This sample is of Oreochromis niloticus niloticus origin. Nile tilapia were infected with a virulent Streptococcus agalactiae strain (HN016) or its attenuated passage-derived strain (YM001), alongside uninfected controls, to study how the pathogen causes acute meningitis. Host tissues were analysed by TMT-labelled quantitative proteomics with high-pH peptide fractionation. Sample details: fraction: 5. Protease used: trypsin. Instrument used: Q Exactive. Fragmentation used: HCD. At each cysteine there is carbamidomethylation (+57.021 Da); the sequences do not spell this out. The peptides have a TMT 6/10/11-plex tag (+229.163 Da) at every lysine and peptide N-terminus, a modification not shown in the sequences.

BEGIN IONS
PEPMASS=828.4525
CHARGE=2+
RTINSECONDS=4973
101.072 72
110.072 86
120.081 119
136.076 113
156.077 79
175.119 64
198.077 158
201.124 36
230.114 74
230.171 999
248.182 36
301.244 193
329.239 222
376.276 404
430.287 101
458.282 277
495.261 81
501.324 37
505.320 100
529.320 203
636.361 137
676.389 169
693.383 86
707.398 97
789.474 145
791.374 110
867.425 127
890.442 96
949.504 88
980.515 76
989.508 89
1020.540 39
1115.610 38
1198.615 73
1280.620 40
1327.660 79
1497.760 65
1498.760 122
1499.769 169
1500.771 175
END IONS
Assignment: VEAFLCAMEK, probability 99%
Modifications: only the fixed ones | Formula: C68[13C]8H124N14[15N]2O20S2 | Calculated mass: 1654.8828 Da | Precursor error: +4.6 ppm | Matched intensity: 68% | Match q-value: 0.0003 | Species: Oreochromis niloticus | Precursor neutral mass: 1654.890 Da | Stretches of unproven order: none
Matched peaks: {"120.081": "Imm-F", "230.171": "whole tag", "301.244": "a1+", "329.239": "b1+", "376.276": "y1+", "430.287": "a2+", "458.282": "b2+", "501.324": "a3+", "505.320": "y2+", "529.320": "b3+", "636.361": "y3+", "676.389": "b4+", "707.398": "y4+", "789.474": "b5+", "867.425": "y5+", "949.504": "b6+", "980.515": "y6+", "1020.540": "b7+", "1198.615": "y8+", "1280.620": "b9+", "1327.660": "y9+"}